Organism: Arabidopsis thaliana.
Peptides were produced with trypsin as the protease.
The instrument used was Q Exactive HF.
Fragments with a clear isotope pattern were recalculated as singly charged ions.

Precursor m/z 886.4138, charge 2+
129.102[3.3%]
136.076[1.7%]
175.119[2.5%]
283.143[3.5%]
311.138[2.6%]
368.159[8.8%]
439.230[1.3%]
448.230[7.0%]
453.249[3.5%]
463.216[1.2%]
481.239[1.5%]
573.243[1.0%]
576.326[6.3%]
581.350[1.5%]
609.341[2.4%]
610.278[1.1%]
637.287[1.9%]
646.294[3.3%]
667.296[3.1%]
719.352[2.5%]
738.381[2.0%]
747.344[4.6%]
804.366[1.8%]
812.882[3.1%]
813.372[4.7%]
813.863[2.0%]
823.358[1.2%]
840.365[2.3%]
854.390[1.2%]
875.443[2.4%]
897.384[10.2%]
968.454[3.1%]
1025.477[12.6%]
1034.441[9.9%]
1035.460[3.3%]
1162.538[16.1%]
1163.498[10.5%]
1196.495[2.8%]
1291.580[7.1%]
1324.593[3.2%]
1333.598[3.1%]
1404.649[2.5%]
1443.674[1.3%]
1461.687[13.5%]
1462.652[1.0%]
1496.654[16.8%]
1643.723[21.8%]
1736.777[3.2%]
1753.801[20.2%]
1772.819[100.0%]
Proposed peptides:
#1 FYGIEHGGGYDSWRK (prob. 0.99)
Mods: none; Molecular formula: C82H110N22O23; Calculated monoisotopic mass: 1770.8114 Da; Share of listed intensity explained: 32%; Cleavages seen: 8 of 14; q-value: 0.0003; Observed mass: 1770.813 Da; Residues the ladder does not order: G8-D11, S12-K15
Interpreted peaks:
y4+: 576.326
y8+: 968.454
y9+: 1025.477
y10+: 1162.538
y11+: 1291.580
y11++: 646.294
y12+: 1404.649
y13+: 1461.687
y14++: 812.882
b2+: 311.138
b3+: 368.159
b4+: 481.239
b5+: 610.278
b6+: 747.344
b7+: 804.366
b11+: 1196.495
y1-H2O+: 129.102
y11-H2O++: 637.287
y13-H2O+: 1443.674
a2+: 283.143
a4+: 453.249
a6+: 719.352
int YGIE: 463.216
immonium Y: 136.076